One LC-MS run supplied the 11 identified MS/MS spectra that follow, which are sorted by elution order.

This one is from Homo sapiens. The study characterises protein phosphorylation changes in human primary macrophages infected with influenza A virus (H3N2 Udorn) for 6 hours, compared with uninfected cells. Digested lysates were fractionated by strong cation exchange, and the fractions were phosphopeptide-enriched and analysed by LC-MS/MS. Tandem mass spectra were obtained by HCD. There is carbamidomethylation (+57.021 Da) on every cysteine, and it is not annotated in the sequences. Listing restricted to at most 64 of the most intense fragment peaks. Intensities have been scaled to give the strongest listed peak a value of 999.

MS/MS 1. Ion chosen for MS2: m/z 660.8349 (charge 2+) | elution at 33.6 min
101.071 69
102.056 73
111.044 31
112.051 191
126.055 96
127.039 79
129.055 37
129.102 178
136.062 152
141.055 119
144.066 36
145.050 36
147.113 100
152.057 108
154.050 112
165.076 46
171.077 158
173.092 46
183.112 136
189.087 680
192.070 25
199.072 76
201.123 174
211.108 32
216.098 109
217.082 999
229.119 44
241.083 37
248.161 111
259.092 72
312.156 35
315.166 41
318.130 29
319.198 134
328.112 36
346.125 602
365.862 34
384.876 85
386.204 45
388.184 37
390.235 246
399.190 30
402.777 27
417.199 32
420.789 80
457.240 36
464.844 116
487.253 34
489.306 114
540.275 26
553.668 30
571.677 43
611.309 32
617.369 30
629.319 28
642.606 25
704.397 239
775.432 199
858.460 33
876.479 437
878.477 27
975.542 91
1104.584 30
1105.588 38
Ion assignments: 147.113 [y1 +K]; 248.161 [y2 +T]; 319.198 [y3 +A]; 390.235 [y4 +A]; 489.306 [y5 +V]; 704.397 [y7 +SQ]; 775.432 [y8 +A]; 876.479 [y9 +T]; 975.542 [y10 +V]; 1104.584 [y11 +E]; 217.082 [b2 +SE]; 346.125 [b3 +E]; 129.102 [y1-H2O]; 199.072 [b2-H2O]; 328.112 [b3-H2O]; 189.087 [a2]; 318.130 [a3]; 173.092 [TA internal]; 183.112 [VT-H2O internal]; 201.123 [VT internal]; 211.108 [EV-H2O internal]; 216.098 [SQ internal]; 229.119 [EV internal]; 241.083 [EE-H2O internal]; 259.092 [EE internal]; 315.166 [SQV internal]; 386.204 [ASQV internal]; 388.184 [TASQ internal]; 101.071 [immonium Q]; 102.056 [immonium E]; 1105.588 [y11 M+1]
Sequences that fit: {"SEEVTASQVAATK": 0.99}
Precursor mass error: -1.2 ppm | Residues whose order the peaks leave open: S1-E2, S7-Q8

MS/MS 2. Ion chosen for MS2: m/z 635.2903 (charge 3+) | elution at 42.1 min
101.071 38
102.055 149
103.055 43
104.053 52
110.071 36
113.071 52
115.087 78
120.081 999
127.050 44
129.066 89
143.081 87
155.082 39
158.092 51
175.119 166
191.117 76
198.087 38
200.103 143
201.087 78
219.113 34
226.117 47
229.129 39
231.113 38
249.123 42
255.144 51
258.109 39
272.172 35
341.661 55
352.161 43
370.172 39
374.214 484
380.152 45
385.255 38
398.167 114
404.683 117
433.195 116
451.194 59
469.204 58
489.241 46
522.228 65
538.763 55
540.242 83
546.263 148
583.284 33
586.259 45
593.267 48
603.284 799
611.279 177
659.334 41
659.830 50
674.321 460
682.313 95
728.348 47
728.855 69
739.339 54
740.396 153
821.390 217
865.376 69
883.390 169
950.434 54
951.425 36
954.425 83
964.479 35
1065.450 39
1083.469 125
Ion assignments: 175.119 [y1 +R]; 374.214 [y4 +GAA]; 489.241 [y5 +D]; 546.263 [y6 +G]; 603.284 [y7 +G]; 674.321 [y8 +A]; 821.390 [y9 +F]; 950.434 [y10 +E]; 226.117 [b3 +APG]; 469.204 [b6 +AGD]; 540.242 [b7 +A]; 611.279 [b8 +A]; 682.313 [b9 +A]; 739.339 [b10 +G]; 883.390 [b12 +SG]; 954.425 [b13 +A]; 1083.469 [b14 +E]; 158.092 [y1-NH3]; 229.129 [y2-NH3]; 586.259 [y7-NH3]; 451.194 [b6-H2O]; 522.228 [b7-H2O]; 593.267 [b8-H2O]; 865.376 [b12-H2O]; 1065.450 [b14-H2O]; 583.284 [a8]; 101.071 [GA-CO internal]; 115.087 [AA-CO internal]; 129.066 [GA internal]; 143.081 [AA internal]; 155.082 [PG internal]; 191.117 [FA-CO internal]; 200.103 [AAG internal]; 201.087 [AE internal]; 219.113 [FA internal]; 258.109 [DAA internal]; 398.167 [PGAGD internal]; 102.055 [immonium E]; 120.081 [immonium F]
Sequences that fit: {"APGAGDAAAGSGAEFAGGDGAAR": 0.98}
Precursor mass error: +1.8 ppm | Residues whose order the peaks leave open: A1-G3, A4-D6, S11-G12, G20-A22

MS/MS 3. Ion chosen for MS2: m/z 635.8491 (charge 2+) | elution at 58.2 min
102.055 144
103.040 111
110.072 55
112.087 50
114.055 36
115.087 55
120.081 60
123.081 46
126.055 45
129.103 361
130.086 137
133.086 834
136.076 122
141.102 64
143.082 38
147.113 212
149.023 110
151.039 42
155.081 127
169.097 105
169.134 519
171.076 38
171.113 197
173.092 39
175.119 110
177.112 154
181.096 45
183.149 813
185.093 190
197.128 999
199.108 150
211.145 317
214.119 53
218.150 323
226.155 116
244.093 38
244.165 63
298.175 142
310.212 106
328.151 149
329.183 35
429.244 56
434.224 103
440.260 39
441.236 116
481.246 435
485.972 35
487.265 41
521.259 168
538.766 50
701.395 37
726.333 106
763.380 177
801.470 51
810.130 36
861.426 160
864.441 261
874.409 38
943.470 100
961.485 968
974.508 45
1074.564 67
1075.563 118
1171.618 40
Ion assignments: 147.113 [y1 +K]; 218.150 [y2 +A]; 434.224 [y4 +SE]; 521.259 [y5 +S]; 763.380 [y7 +EL]; 864.441 [y8 +T]; 961.485 [y9 +P]; 481.246 [y9++]; 1074.564 [y10 +L]; 1171.618 [y11 +P]; 197.128 [b2 +VP]; 310.212 [b3 +L]; 129.103 [y1-H2O]; 130.086 [y1-NH3]; 329.183 [y3-H2O]; 943.470 [y9-H2O]; 169.134 [a2]; 171.113 [PT-CO internal]; 181.096 [PT-H2O internal]; 183.149 [PL-CO internal]; 199.108 [PT internal]; 211.145 [PL internal]; 328.151 [PTE internal]; 441.236 [LPTE internal]; 102.055 [immonium E]
Sequences that fit: {"VPLPTELSSEAK": 0.99}
Precursor mass error: +1.6 ppm | Residues whose order the peaks leave open: E6-L7, S9-E10

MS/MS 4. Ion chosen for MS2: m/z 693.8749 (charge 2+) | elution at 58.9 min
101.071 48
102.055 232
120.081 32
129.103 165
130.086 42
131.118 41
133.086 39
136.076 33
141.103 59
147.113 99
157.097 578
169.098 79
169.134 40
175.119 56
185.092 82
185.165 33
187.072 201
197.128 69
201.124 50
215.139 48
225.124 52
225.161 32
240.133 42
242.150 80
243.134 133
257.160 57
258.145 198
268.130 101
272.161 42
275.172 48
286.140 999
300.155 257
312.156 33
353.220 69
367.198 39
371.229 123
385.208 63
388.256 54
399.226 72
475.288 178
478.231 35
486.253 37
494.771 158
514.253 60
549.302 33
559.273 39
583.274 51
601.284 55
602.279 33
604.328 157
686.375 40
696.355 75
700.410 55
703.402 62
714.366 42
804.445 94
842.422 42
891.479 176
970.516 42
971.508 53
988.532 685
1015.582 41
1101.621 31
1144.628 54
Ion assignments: 147.113 [y1 +K]; 275.172 [y2 +Q]; 388.256 [y3 +L]; 475.288 [y4 +S]; 604.328 [y5 +E]; 703.402 [y6 +V]; 804.445 [y7 +T]; 891.479 [y8 +S]; 988.532 [y9 +P]; 494.771 [y9++]; 1101.621 [y10 +L]; 157.097 [b2 +VG]; 286.140 [b3 +E]; 399.226 [b4 +L]; 130.086 [y1-NH3]; 257.160 [y2-H2O]; 371.229 [y3-NH3]; 686.375 [y6-NH3]; 970.516 [y9-H2O]; 971.508 [y9-NH3]; 486.253 [y9-NH3++]; 268.130 [b3-H2O]; 129.103 [a2]; 258.145 [a3]; 185.092 [PS internal]; 187.072 [GE internal]; 201.124 [TV internal]; 215.139 [EL-CO internal]; 225.124 [EL-H2O internal]; 242.150 [LQ internal]; 243.134 [EL internal]; 300.155 [GEL internal]; 385.208 [PSTV internal]; 514.253 [PSTVE internal]; 601.284 [PSTVES internal]; 101.071 [immonium Q]; 102.055 [immonium E]
Sequences that fit: {"VGELPSTVESLQK": 0.99}
Precursor mass error: -3.6 ppm | Residues whose order the peaks leave open: V1-G2

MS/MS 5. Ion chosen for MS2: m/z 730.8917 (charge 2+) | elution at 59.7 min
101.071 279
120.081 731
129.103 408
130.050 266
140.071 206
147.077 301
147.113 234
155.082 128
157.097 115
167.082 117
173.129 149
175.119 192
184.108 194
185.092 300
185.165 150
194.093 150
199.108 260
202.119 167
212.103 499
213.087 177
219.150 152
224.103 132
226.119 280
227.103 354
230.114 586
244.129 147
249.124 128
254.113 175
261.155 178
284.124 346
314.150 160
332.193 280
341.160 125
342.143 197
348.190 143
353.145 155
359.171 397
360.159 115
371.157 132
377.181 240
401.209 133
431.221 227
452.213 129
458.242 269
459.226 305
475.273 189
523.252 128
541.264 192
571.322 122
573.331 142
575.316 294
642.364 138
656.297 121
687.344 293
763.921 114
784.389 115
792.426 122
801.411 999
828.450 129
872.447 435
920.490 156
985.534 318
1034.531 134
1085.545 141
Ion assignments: 147.113 [y1 +K]; 261.155 [y2 +N]; 332.193 [y3 +A]; 575.316 [y6 +GSV]; 801.411 [y8 +PE]; 401.209 [y8++]; 872.447 [y9 +A]; 985.534 [y10 +L]; 230.114 [b2 +QT]; 377.181 [b3 +F]; 129.103 [y1-H2O]; 244.129 [y2-NH3]; 784.389 [y8-NH3]; 212.103 [b2-H2O]; 213.087 [b2-NH3]; 359.171 [b3-H2O]; 360.159 [b3-NH3]; 458.242 [b4-H2O]; 459.226 [b4-NH3]; 571.322 [b5-H2O]; 642.364 [b6-H2O]; 101.071 [a1]; 202.119 [a2]; 199.108 [PE-CO internal]; 227.103 [PE internal]; 249.124 [TF internal]; 284.124 [PEG internal]; 348.190 [TFV internal]; 371.157 [PEGS internal]; 541.264 [PEGSVA internal]; 120.081 [immonium F]
Sequences that fit: {"QTFVLAPEGSVANK": 0.99}
Precursor mass error: +1.2 ppm | Residues whose order the peaks leave open: Q1-T2, P7-E8, G9-V11

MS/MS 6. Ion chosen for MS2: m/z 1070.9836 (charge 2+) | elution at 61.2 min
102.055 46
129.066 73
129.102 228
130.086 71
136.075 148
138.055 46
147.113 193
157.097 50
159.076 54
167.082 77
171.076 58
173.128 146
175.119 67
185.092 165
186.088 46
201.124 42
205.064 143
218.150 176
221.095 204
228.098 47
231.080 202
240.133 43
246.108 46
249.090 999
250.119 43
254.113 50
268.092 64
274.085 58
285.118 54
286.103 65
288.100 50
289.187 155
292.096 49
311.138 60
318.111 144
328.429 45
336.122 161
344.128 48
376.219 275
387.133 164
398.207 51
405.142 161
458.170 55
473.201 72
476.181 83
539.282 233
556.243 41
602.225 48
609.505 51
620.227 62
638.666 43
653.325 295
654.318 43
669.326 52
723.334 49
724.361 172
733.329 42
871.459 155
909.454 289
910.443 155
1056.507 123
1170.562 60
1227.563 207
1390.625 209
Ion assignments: 147.113 [y1 +K]; 218.150 [y2 +A]; 289.187 [y3 +A]; 376.219 [y4 +S]; 539.282 [y5 +Y]; 653.325 [y6 +N]; 724.361 [y7 +A]; 1056.507 [y10 +FGQ]; 1170.562 [y11 +N]; 1227.563 [y12 +G]; 1390.625 [y13 +Y]; 249.090 [b2 +M[+15.9949]T]; 336.122 [b3 +S]; 129.102 [y1-H2O]; 130.086 [y1-NH3]; 201.124 [y2-NH3]; 185.092 [b2-CH4SO]; 231.080 [b2-H2O]; 318.111 [b3-H2O]; 405.142 [b4-H2O]; 476.181 [b5-H2O]; 620.227 [b7-H2O]; 221.095 [a2]; 159.076 [SA internal]; 186.088 [GQ internal]; 228.098 [SSA-H2O internal]; 246.108 [SSA internal]; 136.075 [immonium Y]
Sequences that fit: {"M[+15.9949]TSSASGIYGNFGQANYSAAK": 0.99}
Precursor mass error: -0.2 ppm | Residues whose order the peaks leave open: M1-T2, S4-I8, F12-Q14

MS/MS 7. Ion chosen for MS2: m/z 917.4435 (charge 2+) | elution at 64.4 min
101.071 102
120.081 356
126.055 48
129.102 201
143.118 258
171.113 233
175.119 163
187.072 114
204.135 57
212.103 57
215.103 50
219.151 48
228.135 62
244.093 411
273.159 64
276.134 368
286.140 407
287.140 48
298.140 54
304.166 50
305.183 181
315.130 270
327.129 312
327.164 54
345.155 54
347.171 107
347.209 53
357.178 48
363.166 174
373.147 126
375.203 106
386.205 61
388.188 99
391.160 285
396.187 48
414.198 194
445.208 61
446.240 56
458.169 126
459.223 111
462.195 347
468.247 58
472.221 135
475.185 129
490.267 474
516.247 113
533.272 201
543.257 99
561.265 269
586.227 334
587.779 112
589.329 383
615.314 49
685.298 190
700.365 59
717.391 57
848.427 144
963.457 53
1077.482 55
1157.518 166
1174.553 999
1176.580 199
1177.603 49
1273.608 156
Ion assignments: 204.135 [y2 +GK]; 305.183 [y3 +T]; 490.267 [y5 +GQ]; 589.329 [y6 +V]; 717.391 [y7 +Q]; 848.427 [y8 +M]; 963.457 [y9 +D]; 1077.482 [y10 +N]; 1174.553 [y11 +P]; 587.779 [y11++]; 1273.608 [y12 +V]; 171.113 [b2 +AV]; 286.140 [b3 +D]; 357.178 [b4 +A]; 414.198 [b5 +G]; 561.265 [b6 +F]; 129.102 [y1-H2O]; 700.365 [y7-NH3]; 1157.518 [y11-NH3]; 396.187 [b5-H2O]; 543.257 [b6-H2O]; 143.118 [a2]; 386.205 [a5]; 533.272 [a6]; 187.072 [DA internal]; 212.103 [PN internal]; 215.103 [VD internal]; 228.135 [QV internal]; 244.093 [DAG internal]; 276.134 [AGF internal]; 304.166 [GFV internal]; 327.129 [PND internal]; 375.203 [AGFV internal]; 391.160 [DAGF internal]; 458.169 [PNDM internal]; 586.227 [PNDMQ internal]; 685.298 [PNDMQV internal]; 101.071 [immonium Q]; 120.081 [immonium F]
Sequences that fit: {"AVDAGFVPNDMQVGQTGK": 0.99}
Precursor mass error: -0.1 ppm | Residues whose order the peaks leave open: A1-V2, G14-Q15, G17-K18

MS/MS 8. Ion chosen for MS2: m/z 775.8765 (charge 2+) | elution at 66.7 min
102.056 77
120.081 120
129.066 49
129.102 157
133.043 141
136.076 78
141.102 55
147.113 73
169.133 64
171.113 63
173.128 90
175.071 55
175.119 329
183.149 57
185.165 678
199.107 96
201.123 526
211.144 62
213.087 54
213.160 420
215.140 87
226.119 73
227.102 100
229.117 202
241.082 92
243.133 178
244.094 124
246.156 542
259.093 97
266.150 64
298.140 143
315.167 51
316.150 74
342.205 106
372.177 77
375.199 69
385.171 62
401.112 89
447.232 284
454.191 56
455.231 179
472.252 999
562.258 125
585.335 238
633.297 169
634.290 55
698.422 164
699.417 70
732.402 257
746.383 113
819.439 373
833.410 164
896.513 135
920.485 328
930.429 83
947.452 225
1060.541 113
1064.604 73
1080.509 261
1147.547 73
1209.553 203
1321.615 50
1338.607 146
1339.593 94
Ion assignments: 175.119 [y1 +R]; 246.156 [y2 +A]; 375.199 [y3 +E]; 472.252 [y4 +P]; 585.335 [y5 +I]; 732.402 [y6 +F]; 819.439 [y7 +S]; 920.485 [y8 +T]; 1080.509 [y9 +C]; 1209.553 [y10 +E]; 1338.607 [y11 +E]; 213.160 [b2 +VL]; 342.205 [b3 +E]; 455.231 [y4-NH3]; 185.165 [a2]; 183.149 [IP-CO internal]; 199.107 [PE-CO internal]; 211.144 [IP internal]; 215.140 [LE-CO internal]; 227.102 [PE internal]; 241.082 [EE-H2O internal]; 243.133 [LE internal]; 259.093 [EE internal]; 298.140 [PEA internal]; 372.177 [LEE internal]; 102.056 [immonium E]; 120.081 [immonium F]; 133.043 [immonium C(cam)]
Sequences that fit: {"VLEECTSFIPEAR": 0.99}
Precursor mass error: -4.0 ppm | Residues whose order the peaks leave open: V1-L2

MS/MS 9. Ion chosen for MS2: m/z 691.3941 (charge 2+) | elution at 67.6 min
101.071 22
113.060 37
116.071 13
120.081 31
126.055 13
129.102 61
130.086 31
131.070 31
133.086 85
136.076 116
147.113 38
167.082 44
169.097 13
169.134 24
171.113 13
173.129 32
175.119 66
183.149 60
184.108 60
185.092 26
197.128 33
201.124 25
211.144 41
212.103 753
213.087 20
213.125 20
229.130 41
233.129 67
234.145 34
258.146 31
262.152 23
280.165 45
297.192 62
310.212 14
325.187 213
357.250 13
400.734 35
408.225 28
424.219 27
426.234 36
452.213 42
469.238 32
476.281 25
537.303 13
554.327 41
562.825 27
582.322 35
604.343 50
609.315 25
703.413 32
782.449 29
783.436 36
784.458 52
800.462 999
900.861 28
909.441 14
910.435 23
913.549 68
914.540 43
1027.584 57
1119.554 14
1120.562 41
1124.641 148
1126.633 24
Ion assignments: 175.119 [y1 +R]; 262.152 [y2 +S]; 476.281 [y4 +TI]; 604.343 [y5 +Q]; 703.413 [y6 +V]; 800.462 [y7 +P]; 400.734 [y7++]; 913.549 [y8 +I]; 1027.584 [y9 +N]; 1124.641 [y10 +P]; 562.825 [y10++]; 258.146 [b3 +SGL]; 469.238 [b5 +PN]; 582.322 [b6 +I]; 782.449 [y7-H2O]; 783.436 [y7-NH3]; 452.213 [b5-NH3]; 554.327 [a6]; 169.134 [PV-CO internal]; 171.113 [GL internal]; 173.129 [IS-CO internal]; 183.149 [LP-CO internal]; 184.108 [PN-CO internal]; 197.128 [PV internal]; 201.124 [IS internal]; 211.144 [LP internal]; 212.103 [PN internal]; 310.212 [IPV internal]; 325.187 [LPN internal]; 426.234 [PVQT internal]; 101.071 [immonium Q]
Sequences that fit: {"SGLPNIPVQTISR": 0.99}
Precursor mass error: +0.8 ppm | Residues whose order the peaks leave open: S1-L3, T10-I11

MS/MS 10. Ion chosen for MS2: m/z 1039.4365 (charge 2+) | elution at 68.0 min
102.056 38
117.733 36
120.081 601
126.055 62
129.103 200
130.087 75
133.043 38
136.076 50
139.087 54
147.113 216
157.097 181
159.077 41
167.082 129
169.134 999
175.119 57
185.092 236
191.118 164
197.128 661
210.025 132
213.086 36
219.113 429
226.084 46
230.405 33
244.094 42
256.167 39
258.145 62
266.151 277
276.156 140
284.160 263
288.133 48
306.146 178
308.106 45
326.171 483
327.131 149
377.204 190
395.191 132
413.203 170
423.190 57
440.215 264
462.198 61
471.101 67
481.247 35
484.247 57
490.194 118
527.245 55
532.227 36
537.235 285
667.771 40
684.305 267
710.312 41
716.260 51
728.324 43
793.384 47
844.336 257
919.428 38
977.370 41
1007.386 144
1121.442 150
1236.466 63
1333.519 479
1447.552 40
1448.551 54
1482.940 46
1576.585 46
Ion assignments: 147.113 [y1 +K]; 276.156 [y2 +E]; 377.204 [y3 +T]; 537.235 [y4 +C]; 684.305 [y5 +F]; 844.336 [y6 +C]; 1007.386 [y7 +Y]; 1121.442 [y8 +N]; 1236.466 [y9 +D]; 1333.519 [y10 +P]; 1447.552 [y11 +N]; 219.113 [b2 +FA]; 306.146 [b3 +S]; 129.103 [y1-H2O]; 130.087 [y1-NH3]; 258.145 [y2-H2O]; 288.133 [b3-H2O]; 728.324 [b7-NH3]; 191.118 [a2]; 157.097 [SP-CO internal]; 159.077 [AS internal]; 167.082 [SP-H2O internal]; 169.134 [PV-CO internal]; 185.092 [SP internal]; 197.128 [PV internal]; 213.086 [PD internal]; 226.084 [EN-H2O internal]; 244.094 [EN internal]; 266.151 [SPV-H2O internal]; 284.160 [SPV internal]; 308.106 [CF internal]; 326.171 [PVE internal]; 327.131 [NPD internal]; 413.203 [SPVE internal]; 440.215 [PVEN internal]; 490.194 [PDNY internal]; 102.056 [immonium E]; 120.081 [immonium F]; 133.043 [immonium C(cam)]; 136.076 [immonium Y]; 1448.551 [y11 M+1]
Sequences that fit: {"FASPVENPDNYCFCTEK": 0.99}
Precursor mass error: +1.3 ppm | Residues whose order the peaks leave open: F1-A2, P4-E6

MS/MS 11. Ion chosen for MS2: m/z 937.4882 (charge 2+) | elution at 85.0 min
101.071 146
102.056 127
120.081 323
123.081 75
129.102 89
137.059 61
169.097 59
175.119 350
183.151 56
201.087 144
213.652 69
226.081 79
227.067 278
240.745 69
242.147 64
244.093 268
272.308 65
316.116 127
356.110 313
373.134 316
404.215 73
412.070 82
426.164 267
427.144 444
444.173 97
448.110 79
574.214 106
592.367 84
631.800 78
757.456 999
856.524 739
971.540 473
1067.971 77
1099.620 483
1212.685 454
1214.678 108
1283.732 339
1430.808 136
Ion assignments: 175.119 [y1 +R]; 757.456 [y7]; 856.524 [y8 +V]; 971.540 [y9 +D]; 1099.620 [y10 +Q]; 1212.685 [y11 +L]; 1283.732 [y12 +A]; 1430.808 [y13 +F]; 244.093 [b2 +QD]; 373.134 [b3 +E]; 444.173 [b4 +A]; 226.081 [b2-H2O]; 227.067 [b2-NH3]; 356.110 [b3-NH3]; 426.164 [b4-H2O]; 427.144 [b4-NH3]; 574.214 [b5-NH3]; 101.071 [a1]; 201.087 [EA internal]; 316.116 [DEA internal]; 102.056 [immonium E]; 120.081 [immonium F]
Sequences that fit: {"QDEAFALQDVPLSSVVR": 0.99}
Precursor mass error: +2.0 ppm | Residues whose order the peaks leave open: Q1-D2, P11-V16